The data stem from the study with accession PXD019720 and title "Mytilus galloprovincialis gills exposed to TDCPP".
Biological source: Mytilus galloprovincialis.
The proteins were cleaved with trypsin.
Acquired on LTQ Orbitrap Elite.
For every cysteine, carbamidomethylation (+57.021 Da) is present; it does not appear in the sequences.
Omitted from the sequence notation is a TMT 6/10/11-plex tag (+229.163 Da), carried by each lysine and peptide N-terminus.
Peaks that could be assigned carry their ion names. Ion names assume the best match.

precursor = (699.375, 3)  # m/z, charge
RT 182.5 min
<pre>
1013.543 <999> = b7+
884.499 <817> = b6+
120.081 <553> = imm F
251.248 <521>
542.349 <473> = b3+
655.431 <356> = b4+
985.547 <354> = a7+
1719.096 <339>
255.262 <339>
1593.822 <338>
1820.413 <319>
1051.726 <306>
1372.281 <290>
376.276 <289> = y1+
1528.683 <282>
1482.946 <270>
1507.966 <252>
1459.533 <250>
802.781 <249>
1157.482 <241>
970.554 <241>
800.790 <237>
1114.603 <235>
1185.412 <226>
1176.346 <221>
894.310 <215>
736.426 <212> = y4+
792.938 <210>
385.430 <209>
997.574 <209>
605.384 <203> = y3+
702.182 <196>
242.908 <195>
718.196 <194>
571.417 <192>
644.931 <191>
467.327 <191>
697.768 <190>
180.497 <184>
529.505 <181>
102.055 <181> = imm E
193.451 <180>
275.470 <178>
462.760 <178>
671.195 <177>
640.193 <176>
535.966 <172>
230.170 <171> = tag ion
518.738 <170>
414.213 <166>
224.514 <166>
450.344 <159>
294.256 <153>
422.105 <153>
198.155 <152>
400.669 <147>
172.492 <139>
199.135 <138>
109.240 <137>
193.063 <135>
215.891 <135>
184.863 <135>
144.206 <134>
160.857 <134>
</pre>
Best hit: LQALNDEFEAMTQK (confidence 0.99)
Mods: only the fixed ones
Formula: C86[13C]8H152N20[15N]2O29S
Calculated mass: 2095.1025 Da
Cleavages seen: 7 of 13
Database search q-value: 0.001
Protein match: Dynein axonemal heavy chain 7 (MGAL_10B059751, A0A8B6GAC6)
Taxon: Mytilus galloprovincialis